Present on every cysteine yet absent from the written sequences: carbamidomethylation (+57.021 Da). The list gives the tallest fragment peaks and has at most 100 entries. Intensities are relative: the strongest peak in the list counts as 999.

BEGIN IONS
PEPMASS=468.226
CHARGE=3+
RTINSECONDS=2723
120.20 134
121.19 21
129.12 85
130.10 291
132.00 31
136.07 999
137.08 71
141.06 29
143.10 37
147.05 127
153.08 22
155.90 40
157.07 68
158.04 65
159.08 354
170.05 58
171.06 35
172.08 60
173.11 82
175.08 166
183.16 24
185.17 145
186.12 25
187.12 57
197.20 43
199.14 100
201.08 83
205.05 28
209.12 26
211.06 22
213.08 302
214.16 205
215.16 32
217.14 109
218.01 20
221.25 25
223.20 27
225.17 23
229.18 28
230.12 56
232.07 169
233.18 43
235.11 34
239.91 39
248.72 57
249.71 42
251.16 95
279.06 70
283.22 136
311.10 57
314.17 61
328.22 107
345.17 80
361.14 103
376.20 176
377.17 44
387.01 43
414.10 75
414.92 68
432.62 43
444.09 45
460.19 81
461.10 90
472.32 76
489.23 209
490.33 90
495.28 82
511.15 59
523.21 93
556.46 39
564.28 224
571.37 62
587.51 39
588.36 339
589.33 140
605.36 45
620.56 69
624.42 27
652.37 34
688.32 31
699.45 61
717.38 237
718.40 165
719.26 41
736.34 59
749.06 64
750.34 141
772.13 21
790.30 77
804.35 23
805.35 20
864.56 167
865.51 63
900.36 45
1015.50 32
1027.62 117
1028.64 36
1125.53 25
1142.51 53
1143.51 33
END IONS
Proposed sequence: YPDYFEVGREK
How sure: likely, 80%
Alternatives: YPDFYEVGREK, unlikely, 20%
The fragments do not clearly separate these candidates.
Peak labels for the leading candidate: 120.20 = imm(F), 129.12 = y1-H2O, 130.10 = y1-NH3, 136.07 = imm(Y), 147.05 = y1, 376.20 = b3, 377.17 = b3 isotope, 489.23 = y4, 490.33 = y4 isotope, 564.28 = b9 2+, 588.36 = y5, 589.33 = y5 isotope, 717.38 = y6, 864.56 = y7, 865.51 = y7 isotope, 1027.62 = y8, 1028.64 = y8 isotope, 1142.51 = y9, 1143.51 = y9 isotope

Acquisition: Taxonomy: Mycolicibacterium smegmatis. The sample: material: whole cells; medium: Middlebrook 7H9; time: mid-exponential phase (OD600 0.8); genotype: wild type. Protein cleavage by trypsin. The instrument was Orbitrap Fusion. Expect fragment mass errors of up to 0.5 m/z.